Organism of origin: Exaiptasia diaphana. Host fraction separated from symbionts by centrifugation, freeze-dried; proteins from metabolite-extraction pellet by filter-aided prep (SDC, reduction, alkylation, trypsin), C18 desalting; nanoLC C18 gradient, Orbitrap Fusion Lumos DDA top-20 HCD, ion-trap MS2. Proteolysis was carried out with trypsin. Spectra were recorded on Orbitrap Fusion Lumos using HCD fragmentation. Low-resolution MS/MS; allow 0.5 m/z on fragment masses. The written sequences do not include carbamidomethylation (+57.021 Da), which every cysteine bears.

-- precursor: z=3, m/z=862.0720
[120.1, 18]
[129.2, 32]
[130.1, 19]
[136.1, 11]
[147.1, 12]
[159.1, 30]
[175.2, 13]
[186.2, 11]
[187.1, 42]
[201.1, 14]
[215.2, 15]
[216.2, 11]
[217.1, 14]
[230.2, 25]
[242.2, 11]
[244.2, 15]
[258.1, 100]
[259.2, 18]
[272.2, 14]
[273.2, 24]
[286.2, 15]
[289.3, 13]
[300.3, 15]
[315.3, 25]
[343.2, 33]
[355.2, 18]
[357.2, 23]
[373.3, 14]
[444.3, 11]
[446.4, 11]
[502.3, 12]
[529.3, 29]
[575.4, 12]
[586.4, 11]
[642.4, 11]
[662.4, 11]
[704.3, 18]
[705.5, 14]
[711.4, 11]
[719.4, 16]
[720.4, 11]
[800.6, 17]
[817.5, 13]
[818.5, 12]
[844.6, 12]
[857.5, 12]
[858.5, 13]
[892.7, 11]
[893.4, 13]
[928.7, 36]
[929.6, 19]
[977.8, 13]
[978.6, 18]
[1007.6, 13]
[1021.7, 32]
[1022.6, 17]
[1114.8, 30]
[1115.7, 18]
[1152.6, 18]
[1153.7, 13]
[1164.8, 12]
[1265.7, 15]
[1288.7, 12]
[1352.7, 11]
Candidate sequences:
1. AWVWSVAADFADEECKSETLAAK (very high)
PTMs: only the fixed ones
Mass error: -0.4 ppm
Protein match: RanBD1 domain-containing protein (A0A913Y6C1)
Position in protein: 109-131
Species: Exaiptasia diaphana
Measured neutral mass: 2583.194 Da
Matched peaks: 120.1 (immonium F), 129.2 (y1-H2O), 147.1 (y1), 159.1 (immonium W), 201.1 (y2-NH3), 230.2 (a2), 258.1 (b2), 272.2 (y3-NH3 or b4²⁺), 289.3 (y3), 357.2 (b3), 711.4 (b6-H2O), 719.4 (y7), 857.5 (y15²⁺), 893.4 (y16²⁺), 928.7 (y17²⁺), 1007.6 (y9), 1021.7 (y19²⁺), 1114.8 (y20²⁺), 1265.7 (y11)